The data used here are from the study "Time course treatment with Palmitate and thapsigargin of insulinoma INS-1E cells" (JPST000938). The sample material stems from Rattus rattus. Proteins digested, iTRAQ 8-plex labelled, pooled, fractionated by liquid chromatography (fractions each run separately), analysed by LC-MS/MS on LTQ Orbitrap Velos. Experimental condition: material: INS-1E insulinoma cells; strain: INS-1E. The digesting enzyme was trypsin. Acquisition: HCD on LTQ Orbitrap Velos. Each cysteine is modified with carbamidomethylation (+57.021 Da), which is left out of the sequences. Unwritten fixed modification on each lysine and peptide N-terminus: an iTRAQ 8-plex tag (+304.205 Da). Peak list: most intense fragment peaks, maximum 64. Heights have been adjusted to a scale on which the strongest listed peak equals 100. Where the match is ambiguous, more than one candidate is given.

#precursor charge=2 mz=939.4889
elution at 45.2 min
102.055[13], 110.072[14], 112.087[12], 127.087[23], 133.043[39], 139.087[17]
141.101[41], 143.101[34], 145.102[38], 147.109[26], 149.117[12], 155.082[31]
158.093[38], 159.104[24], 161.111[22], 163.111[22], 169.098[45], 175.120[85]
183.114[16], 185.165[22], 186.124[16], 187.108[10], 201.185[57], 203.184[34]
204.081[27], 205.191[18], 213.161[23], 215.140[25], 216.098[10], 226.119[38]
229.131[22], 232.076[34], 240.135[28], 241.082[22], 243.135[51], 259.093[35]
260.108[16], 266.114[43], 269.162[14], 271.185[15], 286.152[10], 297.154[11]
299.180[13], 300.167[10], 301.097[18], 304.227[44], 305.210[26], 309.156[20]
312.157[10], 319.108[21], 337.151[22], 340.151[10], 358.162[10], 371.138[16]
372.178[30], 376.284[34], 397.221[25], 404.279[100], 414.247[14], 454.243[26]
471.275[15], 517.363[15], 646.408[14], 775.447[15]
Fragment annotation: 175.120 y1, 414.247 y4, 471.275 y5, 404.279 b1, 517.363 b2, 646.408 b3, 775.447 b4, 158.093 y1-NH3, 229.131 y2-NH3, 299.180 y3-H2O, 300.167 y3-NH3, 397.221 y4-NH3, 454.243 y5-NH3, 376.284 a1, 226.119 int(GPA), 240.135 int(PAA), 297.154 int(GPAA), 301.097 int(CAS-H2O), 319.108 int(CAS), 340.151 int(EEV-H2O), 358.162 int(EEV), 372.178 int(LEE), 102.055 immonium E, 112.087 immonium R-NH3, 133.043 immonium C(cam), 305.210 cleaved tag
Assignment: VLEEVCASSQGPAAR
P(correct): 99%
Mods: only the fixed ones
Mass error: +0.7 ppm
Bond coverage: 7 of 14
Order not fixed by the main ion series: V5-Q10, P12-A14